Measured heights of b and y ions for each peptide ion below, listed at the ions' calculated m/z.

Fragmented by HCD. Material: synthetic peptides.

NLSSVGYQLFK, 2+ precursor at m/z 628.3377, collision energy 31
147.113 : 80 <y1>
228.134 : 629 <b2>
294.181 : 110 <y2>
315.166 : 90 <b3>
402.198 : 30 <b4>
407.265 : 110 <y3>
501.267 : 20 <b5>
535.324 : 80 <y4>
558.288 : 20 <b6>
698.387 : 70 <y5>
755.409 : 789 <y6>
854.477 : 240 <y7>
941.509 : 370 <y8>
1028.541 : 999 <y9>
1141.625 : 20 <y10>

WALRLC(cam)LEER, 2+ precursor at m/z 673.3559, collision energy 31
175.119 : 659 <y1>
258.124 : 210 <b2>
304.162 : 999 <y2>
433.204 : 30 <y3>
527.309 : 100 <b4>
544.798 : 40 <y8 2+>
546.288 : 30 <y4>
580.316 : 40 <y9 2+>
706.319 : 150 <y5>
800.424 : 80 <b6>
819.403 : 210 <y6>
913.508 : 100 <b7>
1042.550 : 949 <b8>
1171.593 : 350 <b9>

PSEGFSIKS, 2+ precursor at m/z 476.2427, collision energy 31
185.092 : 529 <b2>
314.135 : 150 <b3>
347.229 : 300 <y3>
371.156 : 120 <b4>
434.261 : 340 <y4>
518.225 : 120 <b5>
581.329 : 120 <y5>
605.257 : 110 <b6>
638.351 : 320 <y6>
767.393 : 320 <y7>
854.425 : 999 <y8>

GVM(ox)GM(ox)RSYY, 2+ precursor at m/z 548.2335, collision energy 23
157.097 : 160 <b2>
182.081 : 290 <y1>
304.133 : 240 <b3>
345.145 : 110 <y2>
361.154 : 20 <b4>
376.165 : 40 <b7 2+>
432.177 : 20 <y3>
457.697 : 450 <b8 2+>
470.189 : 999 <y7 2+>
508.189 : 30 <b5>
519.723 : 50 <y8 2+>
588.278 : 60 <y4>
664.291 : 40 <b6>
735.313 : 30 <y5>
751.323 : 120 <b7>
792.334 : 460 <y6>
914.386 : 250 <b8>
939.370 : 350 <y7>

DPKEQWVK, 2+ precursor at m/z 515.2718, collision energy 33
147.113 : 100 <y1>
246.181 : 30 <y2>
409.232 : 70 <y6 2+>
432.261 : 20 <y3>
457.758 : 999 <y7 2+>
560.319 : 20 <y4>
689.362 : 110 <y5>
784.362 : 10 <b6>
817.457 : 60 <y6>

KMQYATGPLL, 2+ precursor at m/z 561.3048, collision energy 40
132.102 : 759 <y1>
245.186 : 140 <y2>
260.143 : 90 <b2>
311.655 : 50 <b5 2+>
342.239 : 190 <y3>
362.178 : 30 <b6 2+>
388.201 : 290 <b3>
390.689 : 20 <b7 2+>
399.260 : 60 <y4>
500.308 : 10 <y5>
551.265 : 290 <b4>
622.302 : 140 <b5>
723.349 : 50 <b6>
780.371 : 999 <b7>
877.424 : 20 <b8>
990.508 : 40 <b9>
993.507 : 40 <y9>

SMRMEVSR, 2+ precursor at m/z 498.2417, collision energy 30
175.119 : 899 <y1>
219.080 : 300 <b2>
262.151 : 160 <y2>
318.136 : 40 <b5 2+>
361.219 : 579 <y3>
367.670 : 30 <b6 2+>
375.181 : 290 <b3>
389.205 : 200 <y6 2+>
411.186 : 50 <b7 2+>
454.726 : 70 <y7 2+>
490.262 : 450 <y4>
506.221 : 80 <b4>
621.302 : 999 <y5>
635.264 : 789 <b5>
734.332 : 569 <b6>
821.364 : 519 <b7>

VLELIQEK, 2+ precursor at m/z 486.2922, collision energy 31
147.113 : 60 <y1>
213.160 : 390 <b2>
276.155 : 90 <y2>
342.202 : 100 <b3>
404.214 : 200 <y3>
436.758 : 20 <y7 2+>
455.286 : 20 <b4>
517.298 : 250 <y4>
630.382 : 360 <y5>
759.425 : 999 <y6>
872.509 : 300 <y7>

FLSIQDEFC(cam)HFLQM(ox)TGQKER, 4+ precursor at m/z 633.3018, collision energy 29
175.119 : 189 <y1>
261.160 : 864 <b2>
304.162 : 81 <y2>
348.192 : 189 <b3>
433.213 : 81 <y7 2+>
553.785 : 162 <y9 2+>
566.601 : 108 <y13 3+>
617.337 : 243 <y5>
627.319 : 189 <y10 2+>
647.958 : 243 <y15 3+>
690.644 : 513 <y16 3+>
695.848 : 243 <y11 2+>
718.384 : 135 <y6>
728.338 : 189 <y17 3+>
757.349 : 999 <y18 3+>
775.864 : 270 <y12 2+>
849.398 : 351 <y13 2+>
865.420 : 162 <y7>
913.919 : 243 <y14 2+>
971.433 : 783 <y15 2+>
993.478 : 162 <y8>
1035.462 : 918 <y16 2+>

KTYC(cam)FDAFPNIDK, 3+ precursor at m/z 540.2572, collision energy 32
147.113 : 50 <y1>
230.150 : 30 <b2>
262.140 : 110 <y2>
277.126 : 10 <b4 2+>
293.663 : 320 <y5 2+>
367.198 : 50 <y6 2+>
375.224 : 120 <y3>
393.213 : 40 <b3>
408.173 : 30 <b6 2+>
489.267 : 130 <y4>
553.244 : 160 <b4>
586.320 : 999 <y5>
700.312 : 50 <b5>
733.388 : 100 <y6>
804.425 : 60 <y7>
815.339 : 160 <b6>
886.376 : 240 <b7>
919.452 : 30 <y8>
1033.445 : 20 <b8>

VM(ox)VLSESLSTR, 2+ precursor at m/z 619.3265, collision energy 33
175.119 : 160 <y1>
247.111 : 999 <b2>
276.167 : 30 <y2>
346.180 : 509 <b3>
363.199 : 90 <y3>
459.264 : 40 <b4>
476.283 : 50 <y4>
546.296 : 30 <b5>
563.315 : 200 <y5>
569.792 : 50 <y10 2+>
692.357 : 170 <y6>
762.370 : 20 <b7>
779.389 : 879 <y7>
875.454 : 20 <b8>
892.473 : 749 <y8>
991.542 : 939 <y9>
1138.577 : 20 <y10>

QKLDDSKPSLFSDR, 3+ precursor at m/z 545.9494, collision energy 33
175.119 : 240 <y1>
257.161 : 10 <b2>
262.627 : 10 <y4 2+>
290.146 : 20 <y2>
370.245 : 40 <b3>
377.178 : 140 <y3>
411.211 : 649 <y7 2+>
475.259 : 60 <y8 2+>
485.272 : 10 <b4>
518.775 : 130 <y9 2+>
524.246 : 370 <y4>
576.288 : 90 <y10 2+>
600.299 : 20 <b5>
633.802 : 190 <y11 2+>
637.330 : 220 <y5>
687.331 : 30 <b6>
690.344 : 310 <y12 2+>
724.362 : 330 <y6>
754.391 : 30 <y13 2+>
815.426 : 10 <b7>
821.415 : 999 <y7>
949.510 : 20 <y8>
1036.542 : 10 <y9>

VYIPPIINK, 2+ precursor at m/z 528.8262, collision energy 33
147.113 : 30 <y1>
261.156 : 40 <y2>
263.139 : 529 <b2>
292.692 : 20 <y5 2+>
341.218 : 190 <y6 2+>
374.240 : 40 <y3>
376.223 : 10 <b3>
487.324 : 10 <y4>
584.377 : 160 <y5>
681.429 : 999 <y6>
794.513 : 130 <y7>
957.577 : 20 <y8>

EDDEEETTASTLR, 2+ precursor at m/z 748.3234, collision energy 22
175.119 : 120 <y1>
245.077 : 190 <b2>
288.203 : 80 <y2>
360.104 : 100 <b3>
389.251 : 220 <y3>
476.283 : 629 <y4>
489.146 : 200 <b4>
504.254 : 10 <y9 2+>
547.320 : 529 <y5>
568.775 : 10 <y10 2+>
618.189 : 220 <b5>
626.289 : 60 <y11 2+>
648.367 : 609 <y6>
683.802 : 10 <y12 2+>
747.232 : 200 <b6>
749.415 : 999 <y7>
848.279 : 100 <b7>
878.458 : 809 <y8>
949.327 : 50 <b8>
1007.500 : 539 <y9>
1020.364 : 80 <b9>
1107.396 : 40 <b10>
1136.543 : 110 <y10>
1251.570 : 150 <y11>